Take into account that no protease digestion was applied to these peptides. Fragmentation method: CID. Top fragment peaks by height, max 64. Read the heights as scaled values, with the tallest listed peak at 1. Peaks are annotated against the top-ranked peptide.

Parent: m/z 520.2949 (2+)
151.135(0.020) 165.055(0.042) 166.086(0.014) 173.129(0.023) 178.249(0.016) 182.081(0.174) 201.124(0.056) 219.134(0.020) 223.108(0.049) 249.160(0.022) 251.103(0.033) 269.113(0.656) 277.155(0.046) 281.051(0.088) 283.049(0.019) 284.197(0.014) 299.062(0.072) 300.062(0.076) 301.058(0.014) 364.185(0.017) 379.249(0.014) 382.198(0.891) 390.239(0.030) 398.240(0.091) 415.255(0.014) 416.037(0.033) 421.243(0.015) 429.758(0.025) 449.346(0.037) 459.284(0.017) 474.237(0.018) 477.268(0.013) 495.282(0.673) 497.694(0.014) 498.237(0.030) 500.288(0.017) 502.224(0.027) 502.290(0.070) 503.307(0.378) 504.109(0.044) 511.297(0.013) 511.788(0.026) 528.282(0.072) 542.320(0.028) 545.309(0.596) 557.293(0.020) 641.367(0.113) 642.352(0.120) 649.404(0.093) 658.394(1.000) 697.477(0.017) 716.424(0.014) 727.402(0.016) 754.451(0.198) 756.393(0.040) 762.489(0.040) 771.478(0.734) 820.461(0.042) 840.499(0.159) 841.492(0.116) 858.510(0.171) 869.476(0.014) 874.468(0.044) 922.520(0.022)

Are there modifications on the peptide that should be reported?
None.

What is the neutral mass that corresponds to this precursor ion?
The expression (m/z − 1.00728) × 2 evaluates to 1038.575 Da.

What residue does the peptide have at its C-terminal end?
Y = tyrosine.

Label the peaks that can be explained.
182.08 (y1 +Y) | 269.11 (y2 +S) | 382.20 (y3 +I) | 495.28 (y4 +I) | 642.35 (y5 +F) | 756.39 (y6 +N) | 869.48 (y7 +L) | 284.20 (b3 +VAL) | 398.24 (b4 +N) | 545.31 (b5 +F) | 658.39 (b6 +I) | 771.48 (b7 +I) | 858.51 (b8 +S) | 251.10 (y2-H2O) | 364.19 (y3-H2O) | 477.27 (y4-H2O) | 528.28 (b5-NH3) | 641.37 (b6-NH3) | 754.45 (b7-NH3) | 840.50 (b8-H2O) | 511.79 (parent-NH3^2) | 173.13 (internal-IS-CO) | 201.12 (internal-IS)

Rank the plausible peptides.
VALNFIISY (0.99)

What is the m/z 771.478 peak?
Peak m/z 771.478 -> b7: the first 7 residues (VALNFII), charge 1+.

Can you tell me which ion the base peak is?
mz=658.394; ion=b6; description=the first 6 residues (VALNFI), charge 1+

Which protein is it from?
Protein Tob1 (TOB1, P50616), residues 7 to 15 (shared; other genes: 1).

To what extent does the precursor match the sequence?
Calculated m/z 520.2948 implies an error of +0.3 ppm.